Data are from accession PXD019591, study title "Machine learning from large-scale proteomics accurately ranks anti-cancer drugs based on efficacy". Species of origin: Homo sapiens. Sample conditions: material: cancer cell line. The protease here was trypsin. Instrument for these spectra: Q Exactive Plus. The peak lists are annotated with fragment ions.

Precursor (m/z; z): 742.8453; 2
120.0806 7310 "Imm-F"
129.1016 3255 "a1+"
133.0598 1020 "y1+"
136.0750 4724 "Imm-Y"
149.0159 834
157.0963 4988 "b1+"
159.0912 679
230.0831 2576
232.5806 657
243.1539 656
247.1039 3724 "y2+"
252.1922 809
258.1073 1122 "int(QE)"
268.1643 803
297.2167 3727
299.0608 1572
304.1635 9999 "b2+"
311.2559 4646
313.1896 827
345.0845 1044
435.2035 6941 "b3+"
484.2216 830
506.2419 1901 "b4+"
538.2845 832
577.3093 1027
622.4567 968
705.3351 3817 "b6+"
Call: [+43.0058]-LFMAQALQEYNN
Conf.: 90%
Next best: none in contention
Modifications: carbamylation on the N-terminus
Formula: C65H97N17O21S
Theoretical neutral mass: 1483.6766 Da
Precursor error: -0.3 ppm
Share of listed intensity explained: 68%
Backbone bonds with an ion: 7 of 11
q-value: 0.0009
Measured neutral mass: 1483.676 Da
Stretches of unproven order: Q5-A6, L7-Y10